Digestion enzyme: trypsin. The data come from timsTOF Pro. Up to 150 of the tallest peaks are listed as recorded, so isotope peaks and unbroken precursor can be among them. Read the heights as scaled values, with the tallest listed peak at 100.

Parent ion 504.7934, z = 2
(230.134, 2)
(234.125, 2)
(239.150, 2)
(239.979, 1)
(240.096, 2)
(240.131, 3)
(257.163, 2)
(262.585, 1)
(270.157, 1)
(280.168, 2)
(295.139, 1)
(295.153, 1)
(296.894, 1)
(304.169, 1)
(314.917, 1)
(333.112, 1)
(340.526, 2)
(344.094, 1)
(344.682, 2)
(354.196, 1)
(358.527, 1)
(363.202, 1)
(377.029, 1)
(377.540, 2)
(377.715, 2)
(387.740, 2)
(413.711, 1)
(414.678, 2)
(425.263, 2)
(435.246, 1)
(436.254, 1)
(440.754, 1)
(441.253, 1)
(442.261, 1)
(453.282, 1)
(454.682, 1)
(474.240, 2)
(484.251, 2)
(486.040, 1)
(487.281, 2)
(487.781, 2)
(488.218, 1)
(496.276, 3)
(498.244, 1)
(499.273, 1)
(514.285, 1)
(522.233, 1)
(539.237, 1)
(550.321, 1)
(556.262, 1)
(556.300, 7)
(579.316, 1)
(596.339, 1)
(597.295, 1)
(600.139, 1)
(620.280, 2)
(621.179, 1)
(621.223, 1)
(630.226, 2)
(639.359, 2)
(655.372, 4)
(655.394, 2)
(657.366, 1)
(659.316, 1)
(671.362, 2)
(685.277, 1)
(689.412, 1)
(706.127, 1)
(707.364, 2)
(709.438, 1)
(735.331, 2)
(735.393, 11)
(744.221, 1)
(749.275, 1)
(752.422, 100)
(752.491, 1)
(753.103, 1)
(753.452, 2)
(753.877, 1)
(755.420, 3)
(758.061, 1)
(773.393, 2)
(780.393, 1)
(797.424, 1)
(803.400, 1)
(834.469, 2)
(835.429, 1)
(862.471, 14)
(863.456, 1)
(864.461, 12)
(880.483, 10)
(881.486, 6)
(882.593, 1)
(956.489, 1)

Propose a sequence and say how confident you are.
KQPVMIHR - secure, 99%

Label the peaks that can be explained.
425.263 -> y3; 556.300 -> y4; 655.372 -> y5; 752.422 -> y6; 880.483 -> y7; 257.163 -> b2; 453.282 -> b4; 834.469 -> b7; 295.153 -> y2-NH3; 735.393 -> y6-NH3; 863.456 -> y7-NH3; 239.150 -> b2-H2O; 240.131 -> b2-NH3; 436.254 -> b4-NH3; 496.276 -> p-NH3++; 441.253 -> internal PVMI; 881.486 -> y7 isotope